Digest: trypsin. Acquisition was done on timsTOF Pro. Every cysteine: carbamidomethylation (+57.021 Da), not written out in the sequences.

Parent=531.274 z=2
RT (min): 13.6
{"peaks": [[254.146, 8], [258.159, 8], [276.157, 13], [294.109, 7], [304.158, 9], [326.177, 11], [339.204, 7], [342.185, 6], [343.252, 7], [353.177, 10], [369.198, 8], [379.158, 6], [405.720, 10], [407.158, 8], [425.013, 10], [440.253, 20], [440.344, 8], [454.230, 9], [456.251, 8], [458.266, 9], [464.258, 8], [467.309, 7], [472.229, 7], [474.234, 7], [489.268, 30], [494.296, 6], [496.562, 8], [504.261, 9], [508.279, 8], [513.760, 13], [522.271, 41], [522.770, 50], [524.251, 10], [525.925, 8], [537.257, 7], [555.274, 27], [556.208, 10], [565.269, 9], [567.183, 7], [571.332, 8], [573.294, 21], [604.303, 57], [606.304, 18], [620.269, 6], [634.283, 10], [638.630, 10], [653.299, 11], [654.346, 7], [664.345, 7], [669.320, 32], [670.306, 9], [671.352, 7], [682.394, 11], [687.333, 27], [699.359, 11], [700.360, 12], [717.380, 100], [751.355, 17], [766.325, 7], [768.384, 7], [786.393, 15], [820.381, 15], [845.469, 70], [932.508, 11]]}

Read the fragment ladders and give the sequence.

In neutral form, the 2+ precursor at m/z 531.274 has a mass of 1060.533 Da.

Beginning at water plus a proton (19.018), read the y ions from the C-terminus:
y2 276.157: +257.139 = perhaps E + K, or R + T (order unknown)
y4 489.268: +213.111 = perhaps G + R, or N + V (order unknown)
y5 604.303: +115.035 = D
y6 717.380: +113.077 = L/I
y7 845.469: +128.089 = K
y8 932.508: +87.039 = S
Step from the final y ion to the whole peptide (MH+): 129.03 = E

b series, N-terminal end first, starting from the mass of a proton (1.007):
b 458.266: +457.259 = an open gap
b 573.294: +115.028 = D
b 687.333: +114.039 = N
b 786.393: +99.060 = V
From: last b ion; to: whole peptide (MH+ - H2O); difference: 257.14 = perhaps E + K, or R + T (order unknown)

Combined: ESKLDNV[gap 257.139]. These steps give only the mass of each gap. I and L are not distinguished.

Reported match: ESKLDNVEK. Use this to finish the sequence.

The gap of 257.139 is EK, calculated 257.138.
The peptide's calculated mass is 1060.540 Da.

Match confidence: almost certain, 99%
Ions assigned: 276.157 (y2+) | 440.253 (b4-H2O+) | 458.266 (b4+) | 489.268 (y4+) | 522.271 (prec-H2O++) | 522.770 (prec-NH3++) | 555.274 (b5-H2O+) | 573.294 (b5+) | 604.303 (y5+) | 669.320 (b6-H2O+) | 670.306 (b6-NH3+) | 687.333 (b6+) | 699.359 (y6-H2O+) | 700.360 (y6-NH3+) | 717.380 (y6+) | 768.384 (b7-H2O+) | 786.393 (b7+) | 845.469 (y7+) | 932.508 (y8+)